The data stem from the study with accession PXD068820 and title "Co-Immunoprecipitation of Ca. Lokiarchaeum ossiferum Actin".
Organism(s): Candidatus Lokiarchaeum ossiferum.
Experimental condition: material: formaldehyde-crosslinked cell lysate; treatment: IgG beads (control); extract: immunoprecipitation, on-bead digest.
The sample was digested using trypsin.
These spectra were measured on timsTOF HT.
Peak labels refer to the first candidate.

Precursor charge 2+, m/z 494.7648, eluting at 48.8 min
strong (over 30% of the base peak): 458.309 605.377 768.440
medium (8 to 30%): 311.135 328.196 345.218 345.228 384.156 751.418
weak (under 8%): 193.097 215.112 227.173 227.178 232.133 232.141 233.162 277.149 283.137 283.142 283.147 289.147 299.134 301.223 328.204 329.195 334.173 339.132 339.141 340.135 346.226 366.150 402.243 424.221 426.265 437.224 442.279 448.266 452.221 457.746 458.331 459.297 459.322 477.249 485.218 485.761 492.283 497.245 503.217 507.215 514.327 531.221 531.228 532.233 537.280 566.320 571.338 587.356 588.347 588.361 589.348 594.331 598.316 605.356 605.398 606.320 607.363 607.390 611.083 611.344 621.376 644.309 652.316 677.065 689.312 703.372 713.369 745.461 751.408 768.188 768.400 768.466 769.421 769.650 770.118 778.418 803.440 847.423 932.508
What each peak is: y2 +GR (232.141) | y3 +L (345.228) | y4 +I (458.309) | y5 +F (605.377) | y6 +Y (768.440) | b3 +GYY (384.156) | b4 +F (531.221) | b5 +I (644.309) | y2-NH3 (215.112) | y3-NH3 (328.196) | y5-NH3 (588.347) | y6-NH3 (751.418) | y7-NH3^2+ (457.746) | a2 (193.097) | parent-H2O^2+ (485.761) | internal-IL (227.178) | internal-YFI (424.221)
Suggested sequence: GYYFILGR - 99%
Mods: none
Molecular formula: C49H69N11O11
Error: -2.8 ppm
Bonds covered: 5 of 7
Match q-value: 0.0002
From protein: Acetate--CoA ligase (NEF87_005086, A0ABY6HZQ2)
Position in protein: 529-536
Taxon: Candidatus Lokiarchaeum
Order taken from the database: G1-Y2, G7-R8